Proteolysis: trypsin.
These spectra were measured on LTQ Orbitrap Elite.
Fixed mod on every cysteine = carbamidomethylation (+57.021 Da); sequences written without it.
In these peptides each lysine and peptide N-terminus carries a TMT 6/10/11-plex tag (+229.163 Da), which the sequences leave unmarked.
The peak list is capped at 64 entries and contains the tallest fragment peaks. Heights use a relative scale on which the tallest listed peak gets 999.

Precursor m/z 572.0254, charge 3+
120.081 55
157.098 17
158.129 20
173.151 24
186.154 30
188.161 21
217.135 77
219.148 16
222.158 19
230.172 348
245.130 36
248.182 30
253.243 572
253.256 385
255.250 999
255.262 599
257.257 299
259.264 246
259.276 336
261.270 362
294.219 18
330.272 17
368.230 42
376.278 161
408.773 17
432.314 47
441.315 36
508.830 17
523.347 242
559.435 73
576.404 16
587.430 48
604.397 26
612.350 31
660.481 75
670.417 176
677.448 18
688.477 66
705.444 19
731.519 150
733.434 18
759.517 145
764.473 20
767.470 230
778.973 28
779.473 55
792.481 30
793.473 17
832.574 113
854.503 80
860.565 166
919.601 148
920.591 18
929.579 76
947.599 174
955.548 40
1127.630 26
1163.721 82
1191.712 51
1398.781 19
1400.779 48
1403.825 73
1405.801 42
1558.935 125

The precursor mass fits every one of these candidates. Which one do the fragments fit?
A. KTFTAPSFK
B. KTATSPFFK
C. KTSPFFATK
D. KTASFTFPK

B
b and y ion matches: 7 for A, 14 for B, 5 for C and 7 for D.

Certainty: 99%
Explained peaks: y1 = 376.278, y2 = 523.347, y3 = 670.417, y4 = 767.470, y5 = 854.503, y6 = 955.548, y8 = 1127.630, b1 = 587.430, b1++ = 294.219, b2 = 688.477, b3 = 759.517, b4 = 860.565, b5 = 947.599, b7 = 1191.712, b5-H2O = 929.579, a1 = 559.435, a2 = 660.481, a3 = 731.519, a4 = 832.574, a5 = 919.601, a7 = 1163.721, immonium F = 120.081, whole tag = 230.172